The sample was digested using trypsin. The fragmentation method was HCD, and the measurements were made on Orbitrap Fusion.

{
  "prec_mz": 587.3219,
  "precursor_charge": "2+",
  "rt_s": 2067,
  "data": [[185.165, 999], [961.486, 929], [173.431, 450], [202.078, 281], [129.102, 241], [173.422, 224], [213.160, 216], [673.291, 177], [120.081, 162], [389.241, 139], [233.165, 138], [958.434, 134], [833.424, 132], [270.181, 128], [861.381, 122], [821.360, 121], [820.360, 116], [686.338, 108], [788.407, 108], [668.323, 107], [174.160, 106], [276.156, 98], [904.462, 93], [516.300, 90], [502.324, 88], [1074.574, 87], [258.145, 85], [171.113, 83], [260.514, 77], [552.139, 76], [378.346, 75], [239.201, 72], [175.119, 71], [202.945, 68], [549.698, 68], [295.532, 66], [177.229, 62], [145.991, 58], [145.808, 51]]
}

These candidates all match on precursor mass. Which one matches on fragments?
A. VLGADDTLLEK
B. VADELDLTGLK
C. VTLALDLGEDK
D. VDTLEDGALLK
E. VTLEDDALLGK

The peptide is VLGADDTLLEK (A).

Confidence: 0.99
Peak annotations: y1-18 = 129.102 | LG internal = 171.113 | a2 = 185.165 | b2 = 213.160 | y2-18 = 258.145 | b3 = 270.181 | y2 = 276.156 | y3 = 389.241 | y4 = 502.324 | y7 = 833.424 | y8 = 904.462 | y9 = 961.486 | y10 = 1074.574